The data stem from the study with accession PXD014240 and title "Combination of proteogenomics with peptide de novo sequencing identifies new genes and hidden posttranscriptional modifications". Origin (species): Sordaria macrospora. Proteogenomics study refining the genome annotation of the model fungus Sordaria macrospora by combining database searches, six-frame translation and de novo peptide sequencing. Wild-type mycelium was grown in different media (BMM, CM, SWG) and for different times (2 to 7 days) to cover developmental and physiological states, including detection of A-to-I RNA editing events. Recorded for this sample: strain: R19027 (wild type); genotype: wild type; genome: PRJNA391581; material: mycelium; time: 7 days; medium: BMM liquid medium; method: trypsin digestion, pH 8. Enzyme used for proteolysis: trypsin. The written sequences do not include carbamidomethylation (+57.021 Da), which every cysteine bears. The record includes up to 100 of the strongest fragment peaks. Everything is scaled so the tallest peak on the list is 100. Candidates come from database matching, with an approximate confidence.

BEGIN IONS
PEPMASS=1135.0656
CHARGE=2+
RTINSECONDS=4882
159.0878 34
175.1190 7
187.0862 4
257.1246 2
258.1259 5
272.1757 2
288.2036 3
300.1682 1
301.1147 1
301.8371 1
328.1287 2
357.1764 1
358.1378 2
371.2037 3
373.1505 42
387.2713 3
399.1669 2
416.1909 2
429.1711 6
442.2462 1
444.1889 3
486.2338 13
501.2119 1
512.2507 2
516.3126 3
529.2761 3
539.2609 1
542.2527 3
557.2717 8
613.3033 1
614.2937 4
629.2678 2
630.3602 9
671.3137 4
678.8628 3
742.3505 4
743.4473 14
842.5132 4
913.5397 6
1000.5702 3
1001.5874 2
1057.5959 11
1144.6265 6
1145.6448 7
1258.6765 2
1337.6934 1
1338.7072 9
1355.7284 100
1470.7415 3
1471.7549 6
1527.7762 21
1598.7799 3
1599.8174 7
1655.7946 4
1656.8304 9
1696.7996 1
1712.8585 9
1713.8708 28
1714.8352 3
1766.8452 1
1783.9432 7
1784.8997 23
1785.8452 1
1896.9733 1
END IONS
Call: DAWIAGGAGDPNSGSAVLNEVIR (firm, 99%)
Elemental formula: C97H153N29O34 | Theoretical neutral mass: 2268.1135 Da | Precursor mass error: +1.4 ppm | Intensity explained: 64% | Cleavages seen: 20 of 22 | Protein: Uncharacterized protein (SMACR_02840, A0A8S8ZV32) | Precursor neutral mass: 2268.117 Da | Order not shown by the fragments: D1-W3
What each peak is: 175.1190 = y1 | 257.1246 = int(AGGA) | 258.1259 = int(AW) | 272.1757 = int(WI-CO) | 288.2036 = y2 | 300.1682 = int(WI) | 301.1147 = int(GAGD) | 357.1764 = int(LNE) | 373.1505 = b3 | 387.2713 = y3 | 442.2462 = int(AWIA) | 486.2338 = b4 | 516.3126 = y4 | 529.2761 = a5 | 539.2609 = b5-H2O | 557.2717 = b5 | 614.2937 = b6 | 630.3602 = y5 | 671.3137 = b7 | 742.3505 = b8 | 743.4473 = y6 | 842.5132 = y7 | 913.5397 = y8 | 1000.5702 = y9 | 1057.5959 = y10 | 1144.6265 = y11 | 1258.6765 = y12 | 1338.7072 = y13-NH3 | 1355.7284 = y13 | 1470.7415 = y14 | 1527.7762 = y15 | 1712.8585 = y18 | 1896.9733 = y20